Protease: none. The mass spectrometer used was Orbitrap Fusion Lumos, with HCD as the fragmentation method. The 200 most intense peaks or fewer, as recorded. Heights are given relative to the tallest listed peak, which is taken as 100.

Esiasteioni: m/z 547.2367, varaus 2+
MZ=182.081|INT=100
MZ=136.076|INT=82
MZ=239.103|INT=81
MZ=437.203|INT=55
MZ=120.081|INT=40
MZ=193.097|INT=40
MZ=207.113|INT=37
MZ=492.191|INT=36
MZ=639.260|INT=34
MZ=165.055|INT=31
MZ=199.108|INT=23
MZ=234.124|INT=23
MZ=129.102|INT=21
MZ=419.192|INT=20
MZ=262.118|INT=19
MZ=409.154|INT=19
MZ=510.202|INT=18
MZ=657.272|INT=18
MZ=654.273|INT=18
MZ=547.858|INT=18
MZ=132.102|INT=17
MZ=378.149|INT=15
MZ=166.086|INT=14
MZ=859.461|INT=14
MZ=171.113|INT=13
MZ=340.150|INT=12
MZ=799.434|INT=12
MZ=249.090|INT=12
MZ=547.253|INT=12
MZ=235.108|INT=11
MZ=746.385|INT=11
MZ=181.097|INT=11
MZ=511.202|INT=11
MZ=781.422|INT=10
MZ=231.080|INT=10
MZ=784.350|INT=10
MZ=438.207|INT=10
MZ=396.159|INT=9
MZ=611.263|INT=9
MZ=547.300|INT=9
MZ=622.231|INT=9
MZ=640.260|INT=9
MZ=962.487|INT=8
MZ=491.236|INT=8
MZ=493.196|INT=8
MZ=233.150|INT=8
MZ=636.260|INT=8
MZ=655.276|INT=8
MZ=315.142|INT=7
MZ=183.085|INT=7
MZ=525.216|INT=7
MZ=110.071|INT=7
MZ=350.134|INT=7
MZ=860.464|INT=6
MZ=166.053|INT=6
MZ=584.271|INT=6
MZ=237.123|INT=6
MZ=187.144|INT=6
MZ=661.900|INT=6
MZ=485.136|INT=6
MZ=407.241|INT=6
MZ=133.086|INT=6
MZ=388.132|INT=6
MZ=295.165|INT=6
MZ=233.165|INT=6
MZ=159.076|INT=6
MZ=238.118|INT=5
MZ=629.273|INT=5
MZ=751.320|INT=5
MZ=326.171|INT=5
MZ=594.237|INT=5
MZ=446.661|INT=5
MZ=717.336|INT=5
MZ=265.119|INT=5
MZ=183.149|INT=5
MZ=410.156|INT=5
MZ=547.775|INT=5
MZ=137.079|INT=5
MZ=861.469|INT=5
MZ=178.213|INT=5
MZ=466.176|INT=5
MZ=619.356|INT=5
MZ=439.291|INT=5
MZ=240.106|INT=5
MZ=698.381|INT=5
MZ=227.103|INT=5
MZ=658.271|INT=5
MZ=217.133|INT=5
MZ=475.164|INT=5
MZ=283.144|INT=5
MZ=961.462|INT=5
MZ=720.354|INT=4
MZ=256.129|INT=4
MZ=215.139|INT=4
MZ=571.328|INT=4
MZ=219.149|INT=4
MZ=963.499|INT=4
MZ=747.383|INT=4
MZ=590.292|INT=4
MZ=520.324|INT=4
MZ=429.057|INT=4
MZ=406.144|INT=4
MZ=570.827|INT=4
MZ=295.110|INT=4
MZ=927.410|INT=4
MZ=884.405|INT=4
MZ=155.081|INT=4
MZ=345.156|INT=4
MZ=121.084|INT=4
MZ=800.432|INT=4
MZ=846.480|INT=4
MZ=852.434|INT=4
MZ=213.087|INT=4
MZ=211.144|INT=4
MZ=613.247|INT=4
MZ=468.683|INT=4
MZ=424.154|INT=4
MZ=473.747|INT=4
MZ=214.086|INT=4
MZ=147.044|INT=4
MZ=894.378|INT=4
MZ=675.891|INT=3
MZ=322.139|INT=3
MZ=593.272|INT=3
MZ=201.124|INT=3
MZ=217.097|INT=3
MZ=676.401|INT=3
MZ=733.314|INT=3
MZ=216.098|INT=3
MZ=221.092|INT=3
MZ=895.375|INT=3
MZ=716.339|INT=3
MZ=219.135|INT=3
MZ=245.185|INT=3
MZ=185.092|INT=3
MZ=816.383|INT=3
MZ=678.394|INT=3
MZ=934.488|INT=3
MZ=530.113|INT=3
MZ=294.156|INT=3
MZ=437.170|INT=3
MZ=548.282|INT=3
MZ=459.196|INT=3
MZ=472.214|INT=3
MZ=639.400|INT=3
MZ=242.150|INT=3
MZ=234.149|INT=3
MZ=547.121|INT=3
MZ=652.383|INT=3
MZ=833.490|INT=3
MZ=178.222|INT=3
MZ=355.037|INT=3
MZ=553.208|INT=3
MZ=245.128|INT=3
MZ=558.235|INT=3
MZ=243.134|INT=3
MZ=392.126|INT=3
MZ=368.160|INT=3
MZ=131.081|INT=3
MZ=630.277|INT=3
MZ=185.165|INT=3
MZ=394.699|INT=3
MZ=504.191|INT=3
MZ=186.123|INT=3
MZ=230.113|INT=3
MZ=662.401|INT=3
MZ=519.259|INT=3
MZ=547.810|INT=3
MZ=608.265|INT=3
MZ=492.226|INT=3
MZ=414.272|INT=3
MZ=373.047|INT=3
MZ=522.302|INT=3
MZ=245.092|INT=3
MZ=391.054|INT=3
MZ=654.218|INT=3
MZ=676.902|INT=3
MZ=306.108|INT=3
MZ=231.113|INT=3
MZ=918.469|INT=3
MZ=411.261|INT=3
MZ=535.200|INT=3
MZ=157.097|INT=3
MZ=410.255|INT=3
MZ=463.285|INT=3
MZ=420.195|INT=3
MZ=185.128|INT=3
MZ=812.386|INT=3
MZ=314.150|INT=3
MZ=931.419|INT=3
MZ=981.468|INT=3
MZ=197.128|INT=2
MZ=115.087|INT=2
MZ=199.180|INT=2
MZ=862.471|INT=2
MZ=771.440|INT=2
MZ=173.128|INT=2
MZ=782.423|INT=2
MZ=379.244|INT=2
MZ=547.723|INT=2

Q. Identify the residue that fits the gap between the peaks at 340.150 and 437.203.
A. The gap equals 97.053 and corresponds to proline (P), which has a residue mass of 97.053.

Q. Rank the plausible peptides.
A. NFM[+15.9949]TFPTGY - firm, 99%

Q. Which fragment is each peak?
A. [(120.081, "immonium F"), (121.084, "immonium F M+1"), (131.081, "TG-CO internal"), (136.076, "immonium Y"), (137.079, "immonium Y M+1"), (159.076, "TG internal"), (171.113, "PT-CO internal"), (181.097, "PT-H2O internal"), (182.081, "y1"), (183.085, "y1 M+1"), (199.108, "PT internal"), (217.133, "FP-CO internal"), (221.092, "y2-H2O"), (231.080, "M[+15.9949]T-H2O internal"), (234.124, "a2"), (238.118, "PTG-H2O internal"), (239.103, "y2"), (240.106, "y2 M+1"), (245.092, "b2-NH3"), (245.128, "FP internal"), (249.090, "M[+15.9949]T internal"), (256.129, "PTG internal"), (262.118, "b2"), (295.110, "FM[+15.9949] internal"), (322.139, "y3-H2O"), (340.150, "y3"), (345.156, "b3-CH4SO"), (378.149, "FM[+15.9949]T-H2O internal"), (392.126, "b3-NH3"), (396.159, "FM[+15.9949]T internal"), (409.154, "b3"), (410.156, "b3 M+1"), (419.192, "y4-H2O"), (420.195, "y4-H2O M+1"), (437.203, "y4"), (438.207, "y4 M+1"), (492.191, "b4-H2O"), (493.196, "b4-H2O M+1"), (510.202, "b4"), (511.202, "b4 M+1"), (584.271, "y5"), (593.272, "b5-CH4SO"), (629.273, "a5"), (630.277, "a5 M+1"), (639.260, "b5-H2O"), (640.260, "b5-H2O M+1"), (657.272, "b5"), (658.271, "b5 M+1"), (894.378, "b8-H2O"), (895.375, "b8-H2O M+1")]

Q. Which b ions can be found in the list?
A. b2, b3, b4 and b5.